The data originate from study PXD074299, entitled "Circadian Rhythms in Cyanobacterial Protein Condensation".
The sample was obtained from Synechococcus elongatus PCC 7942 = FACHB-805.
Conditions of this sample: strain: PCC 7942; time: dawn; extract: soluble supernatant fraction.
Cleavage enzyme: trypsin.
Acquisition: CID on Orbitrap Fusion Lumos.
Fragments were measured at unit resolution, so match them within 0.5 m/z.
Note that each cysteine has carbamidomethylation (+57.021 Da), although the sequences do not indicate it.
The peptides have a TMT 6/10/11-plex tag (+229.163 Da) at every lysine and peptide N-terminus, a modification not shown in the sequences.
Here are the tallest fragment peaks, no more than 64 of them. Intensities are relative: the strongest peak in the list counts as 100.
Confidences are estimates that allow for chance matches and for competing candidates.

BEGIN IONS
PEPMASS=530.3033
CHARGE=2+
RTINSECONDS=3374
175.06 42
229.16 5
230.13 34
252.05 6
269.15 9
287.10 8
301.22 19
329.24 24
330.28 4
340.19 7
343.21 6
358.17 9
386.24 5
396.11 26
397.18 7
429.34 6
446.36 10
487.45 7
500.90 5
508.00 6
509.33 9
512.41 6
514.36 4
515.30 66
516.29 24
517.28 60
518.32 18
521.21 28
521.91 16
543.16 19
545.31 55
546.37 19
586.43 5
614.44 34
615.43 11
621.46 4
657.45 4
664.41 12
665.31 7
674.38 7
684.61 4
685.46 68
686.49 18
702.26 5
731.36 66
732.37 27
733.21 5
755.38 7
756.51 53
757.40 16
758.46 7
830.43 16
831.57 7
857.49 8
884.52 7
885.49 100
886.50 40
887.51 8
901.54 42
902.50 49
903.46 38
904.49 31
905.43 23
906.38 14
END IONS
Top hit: VGEVAAER
Probability: 0.99
Calculated mass: 1058.5923 Da
Intensity explained: 59%
Cleavages seen: 7 of 7
Fragment matches: 175.06 is y1 | 287.10 is y2-NH3 | 301.22 is a1 | 329.24 is b1 | 358.17 is a2 or y3-NH3 | 386.24 is b2 | 446.36 is y4 | 487.45 is a3 | 515.30 is b3 | 516.29 is b3 isotope | 521.21 is precursor-H2O 2+ | 545.31 is y5 | 546.37 is y5 isotope | 586.43 is a4 | 614.44 is b4 | 615.43 is b4 isotope | 674.38 is y6 | 685.46 is b5 | 686.49 is b5 isotope | 731.36 is y7 | 732.37 is y7 isotope | 756.51 is b6 | 757.40 is b6 isotope | 857.49 is a7 | 885.49 is b7 | 886.50 is b7 isotope